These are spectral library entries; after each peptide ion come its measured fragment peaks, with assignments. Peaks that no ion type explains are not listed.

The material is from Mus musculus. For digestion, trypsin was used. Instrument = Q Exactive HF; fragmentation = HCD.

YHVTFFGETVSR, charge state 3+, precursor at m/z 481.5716
120.081 999 imm F
136.075 81 imm Y
158.090 41 y1-NH3
159.076 37 int(GE-CO)
173.128 153 int(VT-CO)
175.118 185 y1
187.070 52 int(GE)
201.123 78 int(VT)
237.133 46 int(HV)
245.123 72 y2-NH3
262.150 182 y2
301.128 258 b2
361.219 133 y3
400.196 119 b3
462.265 305 y4
483.233 89 b4-H2O
501.243 51 b4
573.298 37 y5-H2O
591.310 78 y5
Confidence: high, 99%

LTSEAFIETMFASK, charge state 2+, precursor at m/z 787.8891
120.081 999 imm F
129.102 493 y1-H2O
147.112 331 y1
171.076 321 int(TS-H2O)
187.144 984 a2
189.086 380 int(TS)
197.128 594 b2-H2O
215.138 723 b2
216.133 388 y2-H2O
217.081 795 int(SE)
219.112 265 int(AF)
234.144 457 y2
270.107 209 int(SEA-H2O)
284.159 423 b3-H2O
288.117 799 int(SEA)
305.181 558 y3
389.166 368 int(TSEA)
452.249 696 y4
583.289 341 y5
684.335 551 y6
813.376 851 y7
926.462 907 y8
1073.529 780 y9
1144.564 597 y10
1360.643 384 y12
Confidence: high, 99%

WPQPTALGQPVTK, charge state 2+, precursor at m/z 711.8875
129.102 210 y1-H2O
130.086 94 y1-NH3
147.113 156 y1
159.091 357 imm W
169.133 121 int(PV-CO)
197.128 72 int(PV)
198.123 160 int(PQ-CO)
226.118 489 int(PQ)
230.149 73 y2-H2O
248.160 416 y2
256.143 138 a2
270.145 65 int(PTA)
284.137 227 b2
298.175 92 int(PVT)
412.197 344 b3
444.281 661 y4
506.295 82 y10^2
561.321 103 y11-H2O^2
568.308 186 int(PTALGQ)
629.359 261 y6
742.443 168 y7
813.481 114 y8
914.528 123 y9
979.496 122 b9
1011.581 999 y10
1122.614 148 y11-NH3
1236.688 100 y12
Confidence: high, 99%